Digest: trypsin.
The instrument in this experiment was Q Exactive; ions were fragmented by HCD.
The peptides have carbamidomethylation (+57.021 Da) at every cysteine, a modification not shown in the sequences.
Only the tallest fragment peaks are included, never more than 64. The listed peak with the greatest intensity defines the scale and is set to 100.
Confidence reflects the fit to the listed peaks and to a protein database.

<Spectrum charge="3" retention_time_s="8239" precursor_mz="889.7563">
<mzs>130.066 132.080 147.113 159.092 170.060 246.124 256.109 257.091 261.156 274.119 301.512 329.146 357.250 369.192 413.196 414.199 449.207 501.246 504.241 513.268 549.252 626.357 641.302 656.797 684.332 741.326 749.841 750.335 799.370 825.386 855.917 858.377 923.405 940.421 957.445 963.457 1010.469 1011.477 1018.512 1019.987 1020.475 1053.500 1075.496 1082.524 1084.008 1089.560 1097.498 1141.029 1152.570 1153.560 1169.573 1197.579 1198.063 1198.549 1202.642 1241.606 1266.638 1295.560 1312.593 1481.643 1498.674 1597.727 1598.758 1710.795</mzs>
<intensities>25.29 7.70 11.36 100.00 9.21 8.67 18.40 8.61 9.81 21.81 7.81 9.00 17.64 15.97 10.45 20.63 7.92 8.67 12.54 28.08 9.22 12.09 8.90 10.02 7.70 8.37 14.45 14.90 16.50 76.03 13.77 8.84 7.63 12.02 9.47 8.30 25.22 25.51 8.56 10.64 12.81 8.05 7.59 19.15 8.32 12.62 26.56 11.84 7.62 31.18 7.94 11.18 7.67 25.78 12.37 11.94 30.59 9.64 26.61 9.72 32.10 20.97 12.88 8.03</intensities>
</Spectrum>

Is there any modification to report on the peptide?
None.

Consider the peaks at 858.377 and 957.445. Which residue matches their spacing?
Observed difference: 99.068. Matching residue: valine (V). Residue mass: 99.068.

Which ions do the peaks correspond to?
147.113,y1 +K
261.156,y2 +N
504.241,y4 +NE
641.302,y5 +H
825.386,y7 +PS
413.196,y7++
1010.469,y9 +GQ
1097.498,y10 +S
549.252,y10++
1198.549,y11 +T
1312.593,y12 +N
656.797,y12++
1498.674,y13 +W
749.841,y13++
1597.727,y14 +V
799.370,y14++
855.917,y15++ +I
1019.987,y18++ +NDV
1084.008,y19++ +Q
1141.029,y20++ +N
1197.579,y21++ +L
274.119,b2 +WS
501.246,b4 +LN
858.377,b7 +QND
957.445,b8 +V
1082.524,b19++
1295.560,y12-NH3
1481.643,y13-NH3
741.326,y13-NH3++
1011.477,y18-NH3++
1075.496,y19-NH3++
256.109,b2-H2O
369.192,b3-H2O
940.421,b8-NH3
1053.500,b9-NH3
1152.570,b10-NH3
246.124,a2
329.146,int NDV
159.092,imm. W

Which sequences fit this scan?
WSLNQNDVIVWNTSGQPSHNENK (confident, 99%)

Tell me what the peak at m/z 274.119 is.
The ion observed at m/z 274.119 is b2. It represents the first 2 residues (WS), charge 1+.

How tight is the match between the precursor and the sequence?
A theoretical m/z of 889.7564 puts the error at -0.1 ppm.

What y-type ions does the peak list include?
y1, y2, y4, y5, y7, y9, y10, y11, y12, y13, y14, y15, y18, y19, y20 and y21.

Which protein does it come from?
Leucine rich repeats and calponin homology domain containing 1 (LRCH1, A0A8V0XEX2, Gallus gallus), residues 527 to 549.